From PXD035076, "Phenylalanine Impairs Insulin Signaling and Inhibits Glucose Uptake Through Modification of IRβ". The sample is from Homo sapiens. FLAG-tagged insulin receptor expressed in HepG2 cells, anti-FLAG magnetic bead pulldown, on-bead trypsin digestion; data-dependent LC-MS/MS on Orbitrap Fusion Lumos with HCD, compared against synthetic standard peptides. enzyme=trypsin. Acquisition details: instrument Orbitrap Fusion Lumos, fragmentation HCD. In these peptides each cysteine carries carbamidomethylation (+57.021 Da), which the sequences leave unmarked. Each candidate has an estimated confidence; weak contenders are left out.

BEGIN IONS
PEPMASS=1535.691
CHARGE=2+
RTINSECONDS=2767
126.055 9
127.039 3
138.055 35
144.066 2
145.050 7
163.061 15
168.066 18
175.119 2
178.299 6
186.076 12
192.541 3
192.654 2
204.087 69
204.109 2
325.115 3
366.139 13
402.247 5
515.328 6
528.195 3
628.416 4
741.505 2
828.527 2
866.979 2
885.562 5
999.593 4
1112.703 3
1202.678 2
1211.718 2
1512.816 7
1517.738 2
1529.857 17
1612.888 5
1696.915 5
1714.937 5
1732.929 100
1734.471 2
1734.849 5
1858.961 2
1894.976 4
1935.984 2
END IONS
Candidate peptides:
1. GCTVIN[+1540.5285]GSLIINIR (90%)
Formula: C123H212N22O65S; Theoretical neutral mass: 3069.3681 Da; Bond coverage: 8 of 13; Source protein: Insulin receptor (INSR, P06213); Location: 359-372; Organism: Homo sapiens; Measured neutral mass: 3069.367 Da; Residues the ladder does not order: G1-I5, N12-I13
Interpreted peaks: y1 at 175.119 | y3 at 402.247 | y4 at 515.328 | y5 at 628.416 | y6 at 741.505 | y7 at 828.527 | y8 at 885.562 | y9 at 999.593 | HexNAc fragment oxonium at 138.055 | HexNAc fragment oxonium at 144.066 | HexNAc-2H2O oxonium at 168.066 | HexNAc-H2O oxonium at 186.076 | HexNAc oxonium at 204.087 | HexHexNAc oxonium at 366.139 | Hex2HexNAc oxonium at 528.195 | Y1^2 at 866.979 | Y0 at 1529.857 | Y1 at 1732.929 | Y2 at 1935.984